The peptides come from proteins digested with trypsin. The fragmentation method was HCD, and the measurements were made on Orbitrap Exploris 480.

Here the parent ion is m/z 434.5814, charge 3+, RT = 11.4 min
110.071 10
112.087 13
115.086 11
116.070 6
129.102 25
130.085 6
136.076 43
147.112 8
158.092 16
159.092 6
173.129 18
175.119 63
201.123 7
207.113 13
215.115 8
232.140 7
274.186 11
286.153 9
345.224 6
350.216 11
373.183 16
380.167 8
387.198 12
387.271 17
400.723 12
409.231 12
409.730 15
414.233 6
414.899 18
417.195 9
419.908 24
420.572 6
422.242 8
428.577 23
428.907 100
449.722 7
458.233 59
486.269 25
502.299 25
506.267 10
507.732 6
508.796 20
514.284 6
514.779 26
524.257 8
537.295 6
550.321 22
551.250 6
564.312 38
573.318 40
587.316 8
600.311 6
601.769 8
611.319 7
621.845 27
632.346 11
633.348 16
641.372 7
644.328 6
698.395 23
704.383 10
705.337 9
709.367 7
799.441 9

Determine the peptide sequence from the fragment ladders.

In neutral form, the 3+ precursor at m/z 434.5814 has a mass of 1300.722 Da.

The y series goes from the C-terminus, and its starting value is water plus a proton (19.018):
y1 175.119: +156.101 = R
y2 274.186: +99.067 = V
y3 387.271: +113.085 = L/I
y4 502.299: +115.028 = D
Delta mass, final y ion to intact peptide (MH+): 799.43 = a gap that this step does not resolve

Series: b; read from: N-terminus; start: a proton (1.007):
b2 286.153: +285.146 = possibly E + R, or V + W (order not shown)
b3 373.183: +87.030 = S
b4 486.269: +113.086 = L/I
b5 587.316: +101.047 = T

Across the two ladders, b 587.316 to the complement of y 502.299: 213.12 = possibly G + R, or N + V (order not shown)

The steps fix {285.146}SLT{213.12}DLVR, where a mass stands for residues that they leave open. I and L are not distinguished.

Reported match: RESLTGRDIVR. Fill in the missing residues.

285.146 = RE (calculated 285.144)
213.12 = GR (calculated 213.123)
Total: 1300.721 Da calculated, 1300.722 Da from the precursor.

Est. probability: 99%
Matched peaks:
112.087: immonium R-17
158.092: y1-17
173.129: int. SL-28
175.119: y1
201.123: int. SL
274.186: y2
286.153: b2
373.183: b3
387.271: y3
400.723: b7^2+
428.577: prec-18^3+
428.907: prec-17^3+
449.722: b8-17^2+
458.233: b8^2+
486.269: b4
502.299: y4
506.267: b9-17^2+
508.796: y9^2+
514.779: b9^2+
564.312: b10^2+
573.318: y10^2+
587.316: b5
641.372: y5-17
698.395: y6-17
799.441: y7-17